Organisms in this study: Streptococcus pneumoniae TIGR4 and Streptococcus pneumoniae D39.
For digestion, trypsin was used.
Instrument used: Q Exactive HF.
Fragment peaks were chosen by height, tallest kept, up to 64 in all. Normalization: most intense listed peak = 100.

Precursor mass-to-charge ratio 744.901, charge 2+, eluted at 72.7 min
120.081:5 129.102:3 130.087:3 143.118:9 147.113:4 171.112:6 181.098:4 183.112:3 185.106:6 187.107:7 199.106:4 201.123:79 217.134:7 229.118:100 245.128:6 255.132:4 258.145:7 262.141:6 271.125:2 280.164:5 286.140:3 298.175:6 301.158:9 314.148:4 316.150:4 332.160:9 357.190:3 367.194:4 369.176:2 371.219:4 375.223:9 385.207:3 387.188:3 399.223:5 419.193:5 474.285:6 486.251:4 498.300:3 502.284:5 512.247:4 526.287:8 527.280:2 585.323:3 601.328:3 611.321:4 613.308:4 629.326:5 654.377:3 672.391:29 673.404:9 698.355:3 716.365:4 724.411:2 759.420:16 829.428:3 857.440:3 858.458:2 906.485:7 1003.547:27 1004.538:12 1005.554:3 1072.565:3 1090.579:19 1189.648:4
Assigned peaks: 120.08 = imm F | 129.10 = y1-H2O | 130.09 = y1-NH3 | 143.12 = internal AV-CO | 147.11 = y1 | 171.11 = internal AV | 181.10 = internal PT-H2O | 187.11 = internal VS | 199.11 = internal PT | 201.12 = a2 | 217.13 = internal PF-CO | 229.12 = b2 | 245.13 = internal PF | 258.15 = internal AVS | 262.14 = y2 | 280.16 = internal PTV-H2O | 286.14 = internal SPT | 298.18 = internal PTV | 314.15 = internal SPF-H2O | 332.16 = internal SPF | 375.22 = y3 | 385.21 = internal SPTV | 399.22 = b4 | 419.19 = internal SPFS | 474.29 = y4 | 486.25 = b5 | 502.28 = y9²⁺ | 526.29 = internal PTVLD | 629.33 = internal PFSPTV | 654.38 = y6-H2O | 672.39 = y6 | 759.42 = y7 | 906.49 = y8 | 1003.55 = y9 | 1072.57 = y10-H2O | 1090.58 = y10 | 1189.65 = y11
Candidate: DLAVSPFSPTVLDK - 99%
Modifications: none; Molecular formula: C68H109N15O22; Intensity explained: 80%; Bond coverage: 11 of 13; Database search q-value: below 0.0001; Source protein: Phosphopentomutase (deoB, Q04L81); Protein's organism: Streptococcus pneumoniae; Observed mass: 1487.787 Da; Residues the ladder does not order: D1-L2, P9-T10